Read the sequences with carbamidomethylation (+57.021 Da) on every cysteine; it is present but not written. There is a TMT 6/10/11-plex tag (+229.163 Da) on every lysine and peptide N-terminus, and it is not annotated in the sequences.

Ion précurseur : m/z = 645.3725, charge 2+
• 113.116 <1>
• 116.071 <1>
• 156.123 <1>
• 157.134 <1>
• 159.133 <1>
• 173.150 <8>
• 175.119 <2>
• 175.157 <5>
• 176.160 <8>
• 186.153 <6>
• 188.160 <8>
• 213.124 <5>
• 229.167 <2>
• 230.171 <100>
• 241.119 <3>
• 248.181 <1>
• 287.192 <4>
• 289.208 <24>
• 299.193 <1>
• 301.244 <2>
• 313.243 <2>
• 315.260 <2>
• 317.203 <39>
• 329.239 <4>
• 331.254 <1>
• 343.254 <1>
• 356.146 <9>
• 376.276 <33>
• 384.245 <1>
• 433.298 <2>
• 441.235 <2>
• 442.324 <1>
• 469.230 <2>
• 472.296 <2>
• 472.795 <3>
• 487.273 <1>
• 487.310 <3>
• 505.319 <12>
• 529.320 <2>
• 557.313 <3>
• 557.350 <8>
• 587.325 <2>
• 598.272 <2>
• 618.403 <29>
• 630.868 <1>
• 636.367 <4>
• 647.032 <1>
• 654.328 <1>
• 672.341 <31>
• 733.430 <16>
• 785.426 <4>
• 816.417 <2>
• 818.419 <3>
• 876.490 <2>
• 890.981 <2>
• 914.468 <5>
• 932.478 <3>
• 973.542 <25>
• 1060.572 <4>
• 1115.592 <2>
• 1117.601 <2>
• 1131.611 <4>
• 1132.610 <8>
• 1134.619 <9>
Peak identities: 376.276 y1 +K; 505.319 y2 +E; 618.403 y3 +L; 733.430 y4 +D; 876.490 y5 +E(me); 973.542 y6 +P; 487.273 y6++; 317.203 b1 +S; 557.313 b3 +PE(me); 672.341 b4 +D; 785.426 b5 +L; 914.468 b6 +E; 487.310 y2-H2O; 654.328 b4-H2O; 289.208 a1; 529.320 a3; 636.367 parent-H2O++; 213.124 PE(me)-CO internal; 241.119 PE(me) internal; 356.146 PE(me)D internal; 469.230 PE(me)DL internal; 598.272 PE(me)DLE internal; 230.171 tag ion
Suggested sequence: SPE(me)DLEK
Assignment confidence: good
Precursor mass error: +1.9 ppm | Bond coverage: 6 of 6 | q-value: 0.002 | Order not shown by the fragments: none

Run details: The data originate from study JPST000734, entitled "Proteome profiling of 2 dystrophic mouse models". The sample was obtained from Mus musculus. Conditions of this sample: strain: C57BL/6 background; material: tibialis anterior muscle; health: mixed: healthy and Duchenne muscular dystrophy models; time: 16 weeks of age; multiplexed genotypes: wild type, mdx, mdx52 (3 mice each); fraction: IEF fraction 46. The peptides come from proteins digested with trypsin. Measured on Q Exactive (HCD).